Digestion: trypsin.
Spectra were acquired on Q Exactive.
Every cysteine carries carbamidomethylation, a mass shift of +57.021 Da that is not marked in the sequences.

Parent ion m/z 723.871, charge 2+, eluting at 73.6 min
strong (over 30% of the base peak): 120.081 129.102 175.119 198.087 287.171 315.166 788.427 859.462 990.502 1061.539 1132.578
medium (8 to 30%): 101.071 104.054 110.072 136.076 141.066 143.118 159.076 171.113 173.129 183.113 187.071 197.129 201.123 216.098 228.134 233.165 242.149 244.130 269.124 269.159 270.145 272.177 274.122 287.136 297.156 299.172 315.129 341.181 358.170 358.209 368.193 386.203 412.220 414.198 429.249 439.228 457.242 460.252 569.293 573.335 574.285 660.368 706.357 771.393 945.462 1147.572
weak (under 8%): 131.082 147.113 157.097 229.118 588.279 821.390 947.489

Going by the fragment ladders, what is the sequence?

Precursor at m/z 723.871 and 2+, hence neutral mass 1445.727 Da.

Here is the y series, read from the C-terminus and starting from water plus a proton (19.018):
y1 175.119: +156.101 = R
y? 460.252: +285.133 = a gap that could be E + R, or V + W
y? 573.335: +113.083 = L/I
y? 660.368: +87.033 = S
y? 788.427: +128.059 = Q
y? 859.462: +71.035 = A
y? 990.502: +131.040 = M
y? 1061.539: +71.037 = A
y? 1132.578: +71.039 = A
The last y ion falls 314.16 short of MH+, which corresponds to a gap that could be K + W, or Q + W

b ladder from the N-terminus, baseline proton = 1.007:
b2 159.076: +158.069 = a gap that could be A + S, or G + T
b3 216.098: +57.022 = G
b4 315.166: +99.068 = V
b5 386.203: +71.037 = A
b6 457.242: +71.039 = A
b7 588.279: +131.037 = M

Reading, N- to C-terminus: <gap 158.069>GVAAMAQSL<gap 285.133>R (unresolved stretches are given as masses). L = Leu or Ile.

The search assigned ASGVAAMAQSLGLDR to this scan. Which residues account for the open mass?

The gap of 158.069 is AS, calculated 158.069.
The gap of 285.133 is GLD, calculated 285.132.
Peptide mass: 1445.730 Da (calculated).

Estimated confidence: 0.99
Explained peaks: y11 (1132.58); y8 (859.46); y10 (1061.54); y9 (990.50); a4 (287.17); y1 (175.12); int. GV-CO (129.10); b3-H2O (198.09); y7 (788.43); b4 (315.17); Imm-Q (101.07); b3 (216.10); y4 (460.25); y6 (660.37); b5 (386.20); b2 (159.08); int. GVA (228.13); b6 (457.24); b5-H2O (368.19); int. SL (201.12); a5 (358.21); b4-H2O (297.16); int. SGV (244.13); int. VA (171.11); int. AQS (287.14); int. VA-CO (143.12); y5 (573.34); b6-H2O (439.23); b2-H2O (141.07); int. AQS-H2O (269.12); a6 (429.25); Imm-M (104.05); int. VAA (242.15); y7-NH3 (771.39); int. AAM (274.12); int. SL-CO (173.13); int. GVAA (299.17); int. SL-H2O (183.11); b7 (588.28); int. LD (229.12); int. GV (157.10); a2 (131.08)